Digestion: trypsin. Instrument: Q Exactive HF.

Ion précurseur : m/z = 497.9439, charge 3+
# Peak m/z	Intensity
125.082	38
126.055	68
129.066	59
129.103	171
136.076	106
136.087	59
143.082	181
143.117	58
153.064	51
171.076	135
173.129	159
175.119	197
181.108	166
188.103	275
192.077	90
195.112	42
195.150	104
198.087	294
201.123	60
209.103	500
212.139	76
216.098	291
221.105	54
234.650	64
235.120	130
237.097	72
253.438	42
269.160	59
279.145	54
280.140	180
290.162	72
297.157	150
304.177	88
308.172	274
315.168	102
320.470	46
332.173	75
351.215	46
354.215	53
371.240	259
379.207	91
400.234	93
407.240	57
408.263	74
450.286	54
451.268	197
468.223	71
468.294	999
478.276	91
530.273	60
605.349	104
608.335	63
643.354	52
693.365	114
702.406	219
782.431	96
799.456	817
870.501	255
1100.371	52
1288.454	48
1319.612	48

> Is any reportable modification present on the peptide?
No modification to report.

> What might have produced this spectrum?
NTVVAHAPPHPPVR - very high

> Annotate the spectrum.
468.29 is y4, 799.46 is y7, 209.10 is internal AH, 198.09 is b2-H2O, 216.10 is b2, 188.10 is a2, 308.17 is internal VAH, 371.24 is y3, 870.50 is y8, 702.41 is y6, 451.27 is y4-NH3, 175.12 is y1, 280.14 is internal AHA, 181.11 is internal AH-CO, 173.13 is internal TV-CO, 297.16 is b3-H2O, 235.12 is internal PH, 693.37 is b7, 605.35 is y5, 315.17 is b3, 782.43 is y7-NH3, 400.23 is y7++, 379.21 is internal VAHA, 332.17 is internal PPH, 234.65 is y4++, 201.12 is internal TV, 407.24 is internal VVAH, 450.29 is y4-H2O, 354.22 is y3-NH3, 195.11 is internal PP

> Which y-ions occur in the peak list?
y1, y3, y4, y5, y6, y7 and y8.

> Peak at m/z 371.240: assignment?
What appears at m/z 371.240 is y3, namely the last 3 residues (PVR), charge 1+.

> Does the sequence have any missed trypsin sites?
Missed cleavages: none.

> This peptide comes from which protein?
GPI anchored protein, putative (AFUA_4G09600, Q4WPK6, Aspergillus fumigatus), residues 72 to 85.